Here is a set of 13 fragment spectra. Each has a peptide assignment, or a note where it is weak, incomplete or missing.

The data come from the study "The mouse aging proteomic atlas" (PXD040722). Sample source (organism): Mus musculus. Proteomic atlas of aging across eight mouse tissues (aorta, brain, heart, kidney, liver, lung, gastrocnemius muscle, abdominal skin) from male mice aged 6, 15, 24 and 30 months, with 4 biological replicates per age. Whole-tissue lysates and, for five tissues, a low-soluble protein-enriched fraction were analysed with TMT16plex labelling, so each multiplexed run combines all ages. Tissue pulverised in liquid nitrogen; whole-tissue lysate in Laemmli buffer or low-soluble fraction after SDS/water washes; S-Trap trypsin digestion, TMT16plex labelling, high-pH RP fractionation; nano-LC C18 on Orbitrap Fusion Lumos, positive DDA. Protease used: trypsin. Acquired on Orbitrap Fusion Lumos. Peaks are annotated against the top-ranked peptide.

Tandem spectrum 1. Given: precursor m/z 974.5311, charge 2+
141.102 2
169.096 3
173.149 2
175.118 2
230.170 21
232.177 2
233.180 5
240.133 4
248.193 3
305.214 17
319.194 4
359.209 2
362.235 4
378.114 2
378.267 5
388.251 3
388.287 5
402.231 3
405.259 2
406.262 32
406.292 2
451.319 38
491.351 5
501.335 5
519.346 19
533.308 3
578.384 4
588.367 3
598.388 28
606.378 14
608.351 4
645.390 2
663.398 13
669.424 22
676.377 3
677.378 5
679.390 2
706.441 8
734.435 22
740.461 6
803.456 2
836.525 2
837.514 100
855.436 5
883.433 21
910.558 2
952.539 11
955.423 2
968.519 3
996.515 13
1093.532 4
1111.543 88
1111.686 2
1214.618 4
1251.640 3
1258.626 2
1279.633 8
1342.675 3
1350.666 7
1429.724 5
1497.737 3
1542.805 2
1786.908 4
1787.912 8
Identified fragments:
- 451.319: y1+
- 598.388: y2+
- 669.424: y3+
- 740.461: y4+
- 837.514: y5+
- 952.539: y6+
- 1214.618: y8+
- 1342.675: y10+
- 1429.724: y11+
- 1542.805: y12+
- 406.262: b1+
- 519.346: b2+
- 606.378: b3+
- 663.398: b4+
- 734.435: b5+
- 883.433: b6+
- 996.515: b7+
- 1111.543: b8+
- 1279.633: b10+
- 1350.666: b11+
- 1497.737: b12+
- 501.335: b2-H2O+
- 588.367: b3-H2O+
- 645.390: b4-H2O+
- 1093.532: b8-H2O+
- 378.267: a1+
- 491.351: a2+
- 578.384: a3+
- 706.441: a5+
- 855.436: a6+
- 968.519: a7+
- 1251.640: a10+
- 141.102: PA-CO internal
- 169.096: PA internal
- 240.133: PAA internal
- 378.114: C[+45.9877]LD internal
- 305.214: intact tag
Candidate: [+304.2071]-TLSGAC[+45.9877]LDPAAFK[+304.2071]
Match confidence: fairly confident, 90%
Organism: Mus musculus

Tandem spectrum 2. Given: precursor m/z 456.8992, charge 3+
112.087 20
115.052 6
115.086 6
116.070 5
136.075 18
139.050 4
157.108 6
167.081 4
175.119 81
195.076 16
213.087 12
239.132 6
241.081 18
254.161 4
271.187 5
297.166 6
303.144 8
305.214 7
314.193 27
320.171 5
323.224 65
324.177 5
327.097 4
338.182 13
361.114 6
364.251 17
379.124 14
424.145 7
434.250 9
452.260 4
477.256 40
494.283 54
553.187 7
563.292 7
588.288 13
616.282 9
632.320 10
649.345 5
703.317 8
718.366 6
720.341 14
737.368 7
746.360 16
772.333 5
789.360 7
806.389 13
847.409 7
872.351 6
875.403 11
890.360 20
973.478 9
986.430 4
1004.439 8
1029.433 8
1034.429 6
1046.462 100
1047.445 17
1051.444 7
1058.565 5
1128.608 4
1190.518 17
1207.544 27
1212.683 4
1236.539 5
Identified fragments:
- 175.119: y1+
- 494.283: y3+
- 720.341: y5+
- 649.345: b3+
- 746.360: b4+
- 875.403: b5+
- 157.108: y1-H2O+
- 314.193: y2-NH3+
- 477.256: y3-NH3+
- 239.132: y3-NH3++
- 703.317: y5-NH3+
- 789.360: y6-H2O+
- 632.320: b3-NH3+
- 718.366: a4+
- 847.409: a5+
- 112.087: imm R-NH3
- 136.075: imm Y
- 305.214: intact tag
Candidate: [+304.2071]-QESN[-17.0265]EYRR
Match confidence: doubtful, 30%

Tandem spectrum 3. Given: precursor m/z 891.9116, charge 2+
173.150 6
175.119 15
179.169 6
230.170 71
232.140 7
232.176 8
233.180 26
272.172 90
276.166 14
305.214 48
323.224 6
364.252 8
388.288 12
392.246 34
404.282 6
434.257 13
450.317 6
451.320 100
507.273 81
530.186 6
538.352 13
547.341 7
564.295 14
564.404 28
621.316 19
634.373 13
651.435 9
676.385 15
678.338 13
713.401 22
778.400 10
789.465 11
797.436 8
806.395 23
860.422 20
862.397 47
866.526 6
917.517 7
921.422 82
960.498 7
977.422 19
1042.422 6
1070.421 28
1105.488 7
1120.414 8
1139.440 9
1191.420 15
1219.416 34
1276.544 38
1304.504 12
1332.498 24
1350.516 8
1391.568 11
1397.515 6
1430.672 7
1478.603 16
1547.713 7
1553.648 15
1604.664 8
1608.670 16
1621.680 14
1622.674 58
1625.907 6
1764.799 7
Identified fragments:
- 451.320: y1+
- 564.404: y2+
- 713.401: y3+
- 862.397: y4+
- 977.422: y5+
- 1105.488: y6+
- 1276.544: y9+
- 1391.568: y10+
- 392.246: b1+
- 507.273: b2+
- 564.295: b3+
- 621.316: b4+
- 678.338: b5+
- 806.395: b6+
- 921.422: b7+
- 1070.421: b8+
- 1219.416: b9+
- 1332.498: b10+
- 364.252: a1+
- 778.400: a6+
- 1042.422: a8+
- 1191.420: a9+
- 1304.504: a10+
- 305.214: intact tag
Candidate: [+304.2071]-SDGGGQDC[+45.9877]C[+45.9877]LK[+304.2071]
Match confidence: fairly confident, 90%

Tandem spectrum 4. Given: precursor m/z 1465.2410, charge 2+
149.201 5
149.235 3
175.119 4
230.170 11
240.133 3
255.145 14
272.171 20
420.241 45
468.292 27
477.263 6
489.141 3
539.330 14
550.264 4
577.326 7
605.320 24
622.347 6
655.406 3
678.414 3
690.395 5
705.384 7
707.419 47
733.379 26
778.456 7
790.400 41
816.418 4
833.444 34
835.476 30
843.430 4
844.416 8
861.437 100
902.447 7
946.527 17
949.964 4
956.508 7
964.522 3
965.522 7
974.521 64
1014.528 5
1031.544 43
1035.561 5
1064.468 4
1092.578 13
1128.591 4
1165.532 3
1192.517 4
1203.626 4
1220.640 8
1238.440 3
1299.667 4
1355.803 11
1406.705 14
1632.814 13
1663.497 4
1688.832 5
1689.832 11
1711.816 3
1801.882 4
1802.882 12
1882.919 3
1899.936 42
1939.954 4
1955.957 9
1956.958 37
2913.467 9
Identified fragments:
- 175.119: y1+
- 272.171: y2+
- 468.292: y4+
- 539.330: y5+
- 707.419: y7+
- 778.456: y8+
- 835.476: y9+
- 964.522: y10+
- 1035.561: y11+
- 1092.578: y12+
- 1220.640: y13+
- 1406.705: y15+
- 1688.832: y18+
- 1801.882: y19+
- 949.964: y20++
- 1955.957: y21+
- 420.241: b1+
- 477.263: b2+
- 605.320: b3+
- 733.379: b4+
- 790.400: b5+
- 861.437: b6+
- 974.521: b7+
- 1031.544: b8+
- 1128.591: b9+
- 255.145: y2-NH3+
- 690.395: y7-NH3+
- 843.430: b6-H2O+
- 844.416: b6-NH3+
- 956.508: b7-H2O+
- 577.326: a3+
- 705.384: a4+
- 833.444: a6+
- 946.527: a7+
- 240.133: APA internal
- 550.264: PP[+15.9949]GPQG internal
Candidate: [+304.2071]-DGQQGAIGPP[+15.9949]GPQGEQGAEGAPAAPVPR
Match confidence: fairly confident, 90%
Error: +0.8 ppm; Intensity explained: 75%; Organism: Mus musculus

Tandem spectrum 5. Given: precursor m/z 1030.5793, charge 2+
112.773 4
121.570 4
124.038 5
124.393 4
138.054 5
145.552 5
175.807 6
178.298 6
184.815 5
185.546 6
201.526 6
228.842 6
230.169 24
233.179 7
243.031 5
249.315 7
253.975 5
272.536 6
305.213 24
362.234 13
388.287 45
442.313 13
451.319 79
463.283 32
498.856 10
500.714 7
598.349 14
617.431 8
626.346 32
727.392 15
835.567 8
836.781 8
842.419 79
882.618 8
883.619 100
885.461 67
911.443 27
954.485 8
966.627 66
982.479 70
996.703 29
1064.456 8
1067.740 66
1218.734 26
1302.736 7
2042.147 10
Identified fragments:
- 451.319: y1+
- 883.619: y2+
- 996.703: y3+
- 1067.740: y4+
- 362.234: b1+
- 463.283: b2+
- 626.346: b3+
- 727.392: b4+
- 842.419: b5+
- 598.349: a3+
- 617.431: AIK[+304.2071] internal
- 305.213: intact tag
Candidate: [+304.2071]-GTYTDC[+45.9877]AIK[+304.2071]K[+304.2071] via the M+2 peak
Match confidence: fairly confident, 90%
Organism: Mus musculus

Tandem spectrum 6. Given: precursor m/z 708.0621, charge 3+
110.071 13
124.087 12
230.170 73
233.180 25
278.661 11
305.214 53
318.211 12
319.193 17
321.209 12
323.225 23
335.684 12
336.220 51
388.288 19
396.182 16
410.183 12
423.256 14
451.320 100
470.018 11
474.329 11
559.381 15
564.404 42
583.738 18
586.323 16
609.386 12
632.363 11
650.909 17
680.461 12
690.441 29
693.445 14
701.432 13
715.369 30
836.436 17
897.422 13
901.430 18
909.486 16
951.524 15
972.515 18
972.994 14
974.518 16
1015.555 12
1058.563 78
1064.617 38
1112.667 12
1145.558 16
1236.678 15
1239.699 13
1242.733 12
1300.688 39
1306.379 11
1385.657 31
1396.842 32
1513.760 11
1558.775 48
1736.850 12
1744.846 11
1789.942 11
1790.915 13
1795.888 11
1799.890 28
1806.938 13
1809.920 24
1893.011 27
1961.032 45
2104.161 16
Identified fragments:
- 451.320: y1+
- 564.404: y2+
- 693.445: y3+
- 951.524: y5+
- 1064.617: y6+
- 1385.657: y9+
- 1058.563: b4+
- 586.323: b5++
- 1300.688: b6+
- 715.369: b7++
- 1558.775: b8+
- 836.436: b9++
- 305.214: intact tag
Candidate: [+304.2071]-K[+304.2071]C[+45.9877]GDLEEELK[+304.2071]
Match confidence: fairly confident, 90%

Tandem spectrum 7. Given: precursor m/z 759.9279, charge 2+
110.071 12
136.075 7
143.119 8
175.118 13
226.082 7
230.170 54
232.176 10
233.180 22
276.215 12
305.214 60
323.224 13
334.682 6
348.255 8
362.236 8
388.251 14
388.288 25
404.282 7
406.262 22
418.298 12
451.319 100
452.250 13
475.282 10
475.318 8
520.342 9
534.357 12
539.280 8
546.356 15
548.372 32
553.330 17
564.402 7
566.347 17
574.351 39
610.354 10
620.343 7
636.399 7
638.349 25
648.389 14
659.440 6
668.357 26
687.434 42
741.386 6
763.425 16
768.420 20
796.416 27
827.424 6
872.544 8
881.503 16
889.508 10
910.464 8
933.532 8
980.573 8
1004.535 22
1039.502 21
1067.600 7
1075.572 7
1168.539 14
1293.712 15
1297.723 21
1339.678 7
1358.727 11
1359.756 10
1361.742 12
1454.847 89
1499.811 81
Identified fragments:
- 451.319: y1+
- 566.347: y2+
- 768.420: y3+
- 881.503: y4+
- 980.573: y5+
- 1067.600: y6+
- 452.250: b1+
- 539.280: b2+
- 638.349: b3+
- 475.282: b2-CH4SO+
- 574.351: b3-CH4SO+
- 620.343: b3-H2O+
- 687.434: b4-CH4SO+
- 889.508: b5-CH4SO+
- 1004.535: b6-CH4SO+
- 610.354: a3+
- 305.214: intact tag
Candidate: [+304.2071]-M[+15.9949]SVIW[+15.9949]DK[+304.2071]
Match confidence: fairly confident, 90%
Error: +0.2 ppm; Intensity explained: 35%

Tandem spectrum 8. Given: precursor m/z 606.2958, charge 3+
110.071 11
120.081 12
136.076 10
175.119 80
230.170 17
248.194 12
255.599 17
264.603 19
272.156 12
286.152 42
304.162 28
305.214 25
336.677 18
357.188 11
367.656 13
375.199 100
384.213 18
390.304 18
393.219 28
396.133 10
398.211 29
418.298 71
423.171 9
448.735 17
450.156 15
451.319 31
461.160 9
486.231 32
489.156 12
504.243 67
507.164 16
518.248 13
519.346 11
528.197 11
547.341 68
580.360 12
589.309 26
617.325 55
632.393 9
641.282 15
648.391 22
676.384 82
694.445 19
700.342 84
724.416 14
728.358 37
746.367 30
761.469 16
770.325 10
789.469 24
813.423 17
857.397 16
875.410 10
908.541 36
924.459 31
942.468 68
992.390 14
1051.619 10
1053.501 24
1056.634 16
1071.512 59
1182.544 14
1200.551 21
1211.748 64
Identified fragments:
- 175.119: y1+
- 304.162: y2+
- 375.199: y3+
- 504.243: y4+
- 617.325: y5+
- 746.367: y6+
- 875.410: y7+
- 418.298: b1+
- 547.341: b2+
- 700.342: b3+
- 813.423: b4+
- 942.468: b5+
- 1071.512: b6+
- 1200.551: b7+
- 286.152: y2-H2O+
- 357.188: y3-H2O+
- 486.231: y4-H2O+
- 728.358: y6-H2O+
- 857.397: y7-H2O+
- 924.459: b5-H2O+
- 1053.501: b6-H2O+
- 1182.544: b7-H2O+
- 390.304: a1+
- 519.346: a2+
- 396.133: EE[+23.9581]L internal
- 305.214: intact tag
Candidate: [+304.2071]-IEELEEEIEAER with an aluminium ion in place of three protons (+23.958 Da) (unlocalised)
Match confidence: tentative, 45%
Other candidates: [+304.2071]-IEELEEELEAER + an aluminium ion in place of three protons (+23.958 Da) (site open) (tentative, 45%)
Mass alone cannot separate the I and L versions.

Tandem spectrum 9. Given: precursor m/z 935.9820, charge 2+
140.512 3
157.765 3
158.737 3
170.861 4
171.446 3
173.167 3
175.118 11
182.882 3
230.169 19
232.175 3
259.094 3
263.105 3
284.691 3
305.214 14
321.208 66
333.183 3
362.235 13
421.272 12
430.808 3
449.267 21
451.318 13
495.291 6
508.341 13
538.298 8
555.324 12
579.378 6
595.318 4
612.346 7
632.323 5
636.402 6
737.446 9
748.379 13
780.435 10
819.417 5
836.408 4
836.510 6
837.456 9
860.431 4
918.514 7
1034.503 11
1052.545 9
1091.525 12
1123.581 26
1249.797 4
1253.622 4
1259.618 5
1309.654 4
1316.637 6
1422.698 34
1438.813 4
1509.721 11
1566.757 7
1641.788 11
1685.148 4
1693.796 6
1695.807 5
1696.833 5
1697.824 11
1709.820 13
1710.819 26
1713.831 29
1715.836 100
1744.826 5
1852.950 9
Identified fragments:
- 175.118: y1+
- 555.324: y5+
- 612.346: y6+
- 780.435: y8+
- 837.456: y9+
- 1052.545: y12+
- 1123.581: y13+
- 1309.654: y15+
- 1422.698: y16+
- 1509.721: y17+
- 362.235: b1+
- 449.267: b2+
- 748.379: b5+
- 819.417: b6+
- 1034.503: b9+
- 1091.525: b10+
- 1259.618: b12+
- 1316.637: b13+
- 1696.833: b17+
- 538.298: y5-NH3+
- 595.318: y6-NH3+
- 421.272: a2+
- 305.214: intact tag
Candidate: [+304.2071]-GSP[+15.9949]GEAGSAGPAGPP[+15.9949]GLR
Match confidence: leaning, 70%

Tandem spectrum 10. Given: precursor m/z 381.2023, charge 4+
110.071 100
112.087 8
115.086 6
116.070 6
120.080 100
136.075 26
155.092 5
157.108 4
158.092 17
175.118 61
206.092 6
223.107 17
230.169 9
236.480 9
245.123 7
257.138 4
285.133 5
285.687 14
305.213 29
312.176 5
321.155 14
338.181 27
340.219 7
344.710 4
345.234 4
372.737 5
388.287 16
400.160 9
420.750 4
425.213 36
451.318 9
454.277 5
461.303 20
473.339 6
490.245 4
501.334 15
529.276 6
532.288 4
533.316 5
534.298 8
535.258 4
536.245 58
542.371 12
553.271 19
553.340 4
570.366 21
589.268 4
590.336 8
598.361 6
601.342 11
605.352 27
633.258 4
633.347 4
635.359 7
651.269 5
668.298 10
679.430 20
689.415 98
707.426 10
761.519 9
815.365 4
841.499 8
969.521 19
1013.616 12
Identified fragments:
- 175.118: y1+
- 338.181: y2+
- 425.213: y3+
- 553.271: y4+
- 668.298: y5+
- 815.365: y6+
- 570.366: b2+
- 285.687: b2++
- 707.426: b3+
- 236.480: b3+++
- 969.521: b5+
- 157.108: y1-H2O+
- 158.092: y1-NH3+
- 321.155: y2-NH3+
- 535.258: y4-H2O+
- 536.245: y4-NH3+
- 651.269: y5-NH3+
- 553.340: b2-NH3+
- 689.415: b3-H2O+
- 542.371: a2+
- 679.430: a3+
- 257.138: HF-CO internal
- 285.133: HF internal
- 400.160: HFD internal
- 110.071: imm H
- 112.087: imm R-NH3
- 120.080: imm F
- 136.075: imm Y
- 305.213: intact tag
Candidate: HK[+304.2071]HFDQSYR
Match confidence: confident, 99%
Error: -0.5 ppm; Intensity explained: 73%; Organism: Mus musculus

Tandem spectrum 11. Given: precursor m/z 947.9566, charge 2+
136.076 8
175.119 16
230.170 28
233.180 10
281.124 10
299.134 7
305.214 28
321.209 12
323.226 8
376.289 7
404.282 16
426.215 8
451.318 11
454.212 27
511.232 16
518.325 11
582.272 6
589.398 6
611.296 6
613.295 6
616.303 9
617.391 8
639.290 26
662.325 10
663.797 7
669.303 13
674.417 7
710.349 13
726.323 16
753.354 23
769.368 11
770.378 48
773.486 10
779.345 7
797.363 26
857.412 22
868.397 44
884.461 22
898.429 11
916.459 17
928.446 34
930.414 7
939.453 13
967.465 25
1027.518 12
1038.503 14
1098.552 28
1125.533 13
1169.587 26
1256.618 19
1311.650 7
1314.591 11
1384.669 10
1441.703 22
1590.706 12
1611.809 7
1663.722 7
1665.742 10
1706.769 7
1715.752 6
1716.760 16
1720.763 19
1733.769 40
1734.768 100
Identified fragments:
- 175.119: y1+
- 616.303: y6+
- 770.378: y8+
- 857.412: y9+
- 928.446: y10+
- 1027.518: y11+
- 1098.552: y12+
- 1169.587: y13+
- 1256.618: y14+
- 1384.669: y15+
- 1441.703: y16+
- 454.212: b1+
- 511.232: b2+
- 639.290: b3+
- 726.323: b4+
- 797.363: b5+
- 868.397: b6+
- 967.465: b7+
- 1038.503: b8+
- 1125.533: b9+
- 753.354: y8-NH3+
- 779.345: b5-H2O+
- 426.215: a1+
- 611.296: a3+
- 769.368: a5+
- 299.134: SPGG internal
- 305.214: intact tag
Candidate: [+304.2071]-C[+45.9877]GQSAAVASPGGSID[-18.0106]SR
Match confidence: doubtful, 20%
Other candidates: [+304.2071]-C[+45.9877]GQSAAVASPGGSIDS[-18.0106]R (doubtful, 10%); [+304.2071]-C[+45.9877]GQSAAVASPGGS[-18.0106]IDSR (doubtful, 10%)
The site of the modification is ambiguous.

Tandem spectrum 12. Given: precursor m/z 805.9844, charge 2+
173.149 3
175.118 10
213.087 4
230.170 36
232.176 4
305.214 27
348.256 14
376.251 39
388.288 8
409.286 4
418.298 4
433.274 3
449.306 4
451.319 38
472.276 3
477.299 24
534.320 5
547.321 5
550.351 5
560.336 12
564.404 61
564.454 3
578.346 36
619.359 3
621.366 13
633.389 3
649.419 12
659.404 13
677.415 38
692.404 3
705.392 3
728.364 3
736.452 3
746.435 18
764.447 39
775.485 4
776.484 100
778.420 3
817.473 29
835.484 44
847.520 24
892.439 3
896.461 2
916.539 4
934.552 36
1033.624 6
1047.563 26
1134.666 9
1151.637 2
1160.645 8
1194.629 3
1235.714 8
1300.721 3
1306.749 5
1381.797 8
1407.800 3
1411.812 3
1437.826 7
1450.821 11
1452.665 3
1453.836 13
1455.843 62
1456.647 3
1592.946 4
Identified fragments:
- 451.319: y1+
- 564.404: y2+
- 776.484: y4+
- 847.520: y5+
- 934.552: y6+
- 1033.624: y7+
- 1134.666: y8+
- 1235.714: y9+
- 376.251: b1+
- 477.299: b2+
- 578.346: b3+
- 677.415: b4+
- 764.447: b5+
- 835.484: b6+
- 1047.563: b8+
- 1160.645: b9+
- 916.539: y6-H2O+
- 560.336: b3-H2O+
- 659.404: b4-H2O+
- 746.435: b5-H2O+
- 817.473: b6-H2O+
- 348.256: a1+
- 449.306: a2+
- 550.351: a3+
- 649.419: a4+
- 736.452: a5+
- 213.087: PD internal
- 305.214: intact tag
Candidate: [+304.2071]-ATTVSAPDLK[+304.2071]
Match confidence: confident, 99%
Error: +0.4 ppm; Intensity explained: 73%; Organism: Mus musculus

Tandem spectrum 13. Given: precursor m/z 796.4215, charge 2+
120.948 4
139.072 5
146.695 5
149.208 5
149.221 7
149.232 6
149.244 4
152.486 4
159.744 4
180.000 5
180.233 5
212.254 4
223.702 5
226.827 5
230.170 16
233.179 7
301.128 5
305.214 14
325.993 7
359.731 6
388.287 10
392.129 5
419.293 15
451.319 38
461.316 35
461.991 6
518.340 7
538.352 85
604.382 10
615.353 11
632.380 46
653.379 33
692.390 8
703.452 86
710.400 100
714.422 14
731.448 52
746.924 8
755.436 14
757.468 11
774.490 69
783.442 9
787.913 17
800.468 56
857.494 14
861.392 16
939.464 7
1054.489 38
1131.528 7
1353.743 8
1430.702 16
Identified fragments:
- 451.319: y1+
- 538.352: y2+
- 653.379: y3+
- 710.400: y4+
- 861.392: y5+
- 1131.528: y8+
- 461.316: b1+
- 518.340: b2+
- 632.380: b3+
- 731.448: b4+
- 939.464: b6+
- 1054.489: b7+
- 692.390: y4-H2O+
- 615.353: b3-NH3+
- 714.422: b4-NH3+
- 604.382: a3+
- 703.452: a4+
- 787.913: precursor-NH3++
- 305.214: intact tag
Candidate: [+304.2071]-RGNVC[+47.9847]GDSK[+304.2071]
Match confidence: tentative, 40%